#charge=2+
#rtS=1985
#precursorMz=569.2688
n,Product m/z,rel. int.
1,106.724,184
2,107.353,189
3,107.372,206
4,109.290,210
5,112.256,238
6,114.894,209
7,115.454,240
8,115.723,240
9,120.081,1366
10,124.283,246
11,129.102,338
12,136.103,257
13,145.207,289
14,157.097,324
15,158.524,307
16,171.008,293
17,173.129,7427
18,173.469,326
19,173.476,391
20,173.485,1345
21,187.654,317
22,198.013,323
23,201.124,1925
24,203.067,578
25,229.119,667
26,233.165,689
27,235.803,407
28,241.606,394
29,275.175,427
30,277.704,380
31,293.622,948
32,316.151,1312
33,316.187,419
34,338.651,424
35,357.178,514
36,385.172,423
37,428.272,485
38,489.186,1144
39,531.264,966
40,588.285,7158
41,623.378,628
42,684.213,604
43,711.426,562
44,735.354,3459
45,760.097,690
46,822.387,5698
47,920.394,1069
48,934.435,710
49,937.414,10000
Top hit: SLDSFGGRNQG [confident, 99%]
Modified residues: none | Calculated monoisotopic mass: 1136.5210 Da | Precursor error: +1.8 ppm | Protein's organism: Homo sapiens | Order not shown by the fragments: S1-L2, G7-N9, Q10-G11
Fragment ions:
imm(F) 120.081
a2+ 173.129
b2+ 201.124
int DS 203.067
int LD 229.119
b3+ 316.151
b4-H2O+ 385.172
y5+ 531.264
y6+ 588.285
y7+ 735.354
y8+ 822.387
y9-NH3+ 920.394
b9+ 934.435
y9+ 937.414

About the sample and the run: Material from Homo sapiens was analysed. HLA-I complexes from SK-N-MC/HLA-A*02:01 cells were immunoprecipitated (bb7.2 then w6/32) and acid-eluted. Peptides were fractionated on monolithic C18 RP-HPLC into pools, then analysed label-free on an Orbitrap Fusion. Was there a digestion step? No, the peptides were measured without protease treatment. The mass spectrometer was Orbitrap Fusion.